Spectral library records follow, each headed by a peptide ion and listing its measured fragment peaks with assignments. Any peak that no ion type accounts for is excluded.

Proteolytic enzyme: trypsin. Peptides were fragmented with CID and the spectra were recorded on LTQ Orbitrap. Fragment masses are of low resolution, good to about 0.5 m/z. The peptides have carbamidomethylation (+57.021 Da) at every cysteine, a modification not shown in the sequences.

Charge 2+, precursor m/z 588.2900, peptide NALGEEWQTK
186.1 <41> = b2
248.2 <33> = y2
271.2 <12> = a3
281.2 <42> = b3-H2O
299.2 <223> = b3
356.3 <23> = b4
359.3 <20> = y3-NH3
376.3 <44> = y3
485.2 <39> = b5
495.8 <153> = y8^2
531.3 <30> = y9^2
562.3 <160> = y4
579.5 <175> = precursor-H2O^2
597.3 <31> = b6-NH3
614.3 <39> = b6
691.5 <140> = y5
783.4 <27> = b7-NH3
800.4 <23> = b7
820.4 <124> = y6
859.5 <46> = y7-H2O
860.6 <13> = y7-H2O M+1
877.4 <1000> = y7
878.4 <42> = y7 M+1
911.4 <29> = b8-NH3
928.4 <55> = b8
990.5 <366> = y8
991.5 <23> = y8 M+1
1012.6 <25> = b9-NH3
1029.5 <31> = b9
Estimated confidence: 99%

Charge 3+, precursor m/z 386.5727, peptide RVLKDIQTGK
273.6 <133> = y5^2
305.2 <262> = y3
306.8 <749> = b5^2
341.4 <209> = a3
363.5 <424> = b6^2
369.3 <931> = b3
380.7 <483> = precursor-H2O^3
415.3 <149> = y4-H2O
433.4 <375> = y4
497.5 <1000> = b4
498.6 <157> = b4 M+1
506.7 <475> = b9^2
546.2 <566> = y5
612.5 <223> = b5
661.4 <682> = y6
662.5 <202> = y6 M+1
Estimated confidence: 99%

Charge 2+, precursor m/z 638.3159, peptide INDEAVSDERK
303.2 <132> = y2
326.3 <99> = b3-NH3
343.3 <106> = b3
414.2 <71> = y3-H2O
432.4 <1000> = y3
433.5 <159> = y3 M+1
467.4 <224> = y8^2
472.3 <123> = b4
524.8 <287> = y9^2
581.9 <328> = y10^2
616.4 <249> = y5-H2O
617.2 <83> = y5-H2O M+1
625.2 <67> = b6-NH3
629.2 <765> = precursor-H2O^2
715.5 <135> = y6-H2O
733.5 <528> = y6
734.5 <78> = y6 M+1
787.4 <63> = y7-NH3
804.6 <271> = y7
805.5 <132> = y7 M+1
844.5 <77> = b8
915.6 <87> = y8-H2O
933.5 <149> = y8
973.4 <146> = b9
1031.5 <126> = y9-NH3
1048.7 <273> = y9
1049.5 <141> = y9 M+1
1129.6 <62> = b10
Estimated confidence: 99%

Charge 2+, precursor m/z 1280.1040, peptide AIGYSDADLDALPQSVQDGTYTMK
700.4 <39> = y6
906.3 <27> = b9
943.5 <58> = y8
1003.5 <22> = b10-H2O
1004.7 <10> = b10-H2O M+1
1021.4 <39> = b10
1074.4 <30> = b11-H2O
1092.4 <84> = b11
1093.6 <22> = b11 M+1
1129.6 <39> = y10
1187.7 <160> = b12-H2O
1188.5 <62> = b12-H2O M+1
1205.6 <323> = b12
1206.6 <104> = b12 M+1
1336.7 <58> = y12-H2O
1354.6 <1000> = y12
1355.7 <332> = y12 M+1
1430.5 <24> = b14
1467.6 <113> = y13
1468.8 <74> = y13 M+1
1538.7 <62> = y14
1598.7 <15> = b16-H2O
1616.7 <72> = b16
1617.8 <11> = b16 M+1
1653.7 <60> = y15
1654.8 <41> = y15 M+1
1766.8 <29> = y16
1767.8 <18> = y16 M+1
1859.7 <63> = b18
1860.7 <37> = b18 M+1
1882.0 <23> = y17
1882.9 <13> = y17 M+1
1898.8 <12> = b19-H2O
1952.8 <30> = y18
1953.8 <10> = y18 M+1
Estimated confidence: 99%

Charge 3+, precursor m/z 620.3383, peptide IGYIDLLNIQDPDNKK
301.2 <37> = y5^2
334.2 <51> = b3
419.3 <45> = a4
447.4 <10> = b4
536.4 <28> = y9^2
562.5 <24> = b5
593.0 <65> = y10^2
601.5 <68> = y5
602.5 <25> = y5 M+1
649.7 <103> = y11^2
707.2 <708> = y12^2
763.7 <573> = y13^2
845.1 <540> = y14^2
873.8 <1000> = y15^2
1258.7 <17> = b11
Estimated confidence: 99%

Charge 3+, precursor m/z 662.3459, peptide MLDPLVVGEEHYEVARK
217.2 <85> = a2
245.1 <70> = b2
360.2 <131> = b3
361.2 <16> = b3 M+1
609.7 <157> = y10^2
708.8 <102> = y12^2
813.5 <817> = y14^2
871.0 <1000> = y15^2
927.6 <160> = y16^2
Estimated confidence: 99%